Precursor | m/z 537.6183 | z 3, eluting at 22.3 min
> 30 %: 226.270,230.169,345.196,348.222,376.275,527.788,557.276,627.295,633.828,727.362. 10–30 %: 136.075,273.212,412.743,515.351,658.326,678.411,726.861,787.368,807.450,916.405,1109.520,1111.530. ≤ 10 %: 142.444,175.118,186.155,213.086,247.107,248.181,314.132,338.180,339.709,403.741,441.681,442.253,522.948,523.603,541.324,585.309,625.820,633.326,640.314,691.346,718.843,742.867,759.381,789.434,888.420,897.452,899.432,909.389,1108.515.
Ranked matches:
* (tmt)-DPDTEEYRK(tmt) 99%
Modified residues: a TMT 6/10/11-plex tag on the N-terminus and a TMT 6/10/11-plex tag on K9; Molecular formula: C64[13C]8H113N15[15N]2O24; Explained intensity: 67%; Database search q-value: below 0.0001; From protein: Nucleoprotein TPR (TPR, P12270); Protein positions: 1348-1356; Neutral mass: 1609.833 Da; Order not fixed by the main ion series: Y7-R8
Labelled peaks: imm. Y 136.075 | int. PD 213.086 | cleaved tag 230.169 | int. PDT 314.132 | y3-NH3 2+ 339.709 | b1 345.196 | y3 2+ 348.222 | y1 376.275 | y4-H2O 2+ 403.741 | y4 2+ 412.743 | b2 442.253 | y2-NH3 515.351 | y6 2+ 527.788 | b3 557.276 | y7 2+ 585.309 | y8 2+ 633.828 | b4-H2O 640.314 | b4 658.326 | y3-NH3 678.411 | b5 787.368 | y4-NH3 807.450 | b6 916.405

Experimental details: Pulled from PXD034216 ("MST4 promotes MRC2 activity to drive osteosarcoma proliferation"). Derived from Homo sapiens. Sample details: strain: SaOS-2; material: osteosarcoma cells; tmt mix: MST4 overexpression and empty vector control, three replicates each. Proteolysis was carried out with trypsin. Fragmentation was carried out by HCD, with Orbitrap Fusion as the instrument.